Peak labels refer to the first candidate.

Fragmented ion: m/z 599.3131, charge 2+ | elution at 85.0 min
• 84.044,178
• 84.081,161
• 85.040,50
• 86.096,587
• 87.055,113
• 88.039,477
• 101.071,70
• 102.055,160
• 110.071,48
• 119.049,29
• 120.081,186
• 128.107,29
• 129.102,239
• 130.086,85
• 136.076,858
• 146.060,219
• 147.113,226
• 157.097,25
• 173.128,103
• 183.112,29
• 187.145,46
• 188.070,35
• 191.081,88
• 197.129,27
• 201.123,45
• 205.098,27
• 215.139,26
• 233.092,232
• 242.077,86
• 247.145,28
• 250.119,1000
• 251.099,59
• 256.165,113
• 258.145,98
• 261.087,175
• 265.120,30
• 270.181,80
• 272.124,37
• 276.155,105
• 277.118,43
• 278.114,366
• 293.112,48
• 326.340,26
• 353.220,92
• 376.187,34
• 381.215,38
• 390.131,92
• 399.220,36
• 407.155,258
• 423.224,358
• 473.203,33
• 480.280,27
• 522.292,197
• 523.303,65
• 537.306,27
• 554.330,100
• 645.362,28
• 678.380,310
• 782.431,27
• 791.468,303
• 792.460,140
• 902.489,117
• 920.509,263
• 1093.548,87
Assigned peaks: 250.119 -> a2+ | 136.076 -> imm(Y) | 86.096 -> imm(L/I) | 278.114 -> b2+ | 423.224 -> y3+ | 678.380 -> y6+ | 791.468 -> y7+ | 920.509 -> y8+ | 407.155 -> b3+ | 129.102 -> y1-H2O+ | 147.113 -> y1+ | 522.292 -> y4+ | 120.081 -> imm(F) | 84.044 -> imm(E-H2O) | 261.087 -> b2-NH3+ | 84.081 -> imm(K-NH3) | 102.055 -> imm(E) | 87.055 -> a1+ | 256.165 -> int. GVV | 276.155 -> y2+ | 258.145 -> y2-H2O+ | 390.131 -> b3-NH3+ | 130.086 -> y1-NH3+ | 270.181 -> int. LGV | 293.112 -> int. YE | 277.118 -> int. FE | 376.187 -> int. VFE | 265.120 -> int. YE-CO | 247.145 -> int. VF | 157.097 -> int. GV
Matches:
1) NYELGVVFEK | firm
Mods: none
Molecular formula: C56H84N12O17
Calculated monoisotopic mass: 1196.6077 Da
Share of listed intensity explained: 72%
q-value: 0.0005
Species: Helicobacter pylori
Order not fixed by the main ion series: N1-Y2, G5-V6

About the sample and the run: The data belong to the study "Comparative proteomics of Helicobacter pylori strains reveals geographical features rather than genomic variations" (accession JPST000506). Bacterial cell lysates digested with trypsin, with phosphopeptide analysis; LC-MS/MS on Q Exactive and TripleTOF 5600 instruments. Experimental condition: organism: Helicobacter pylori. Peptides were generated by digestion with trypsin.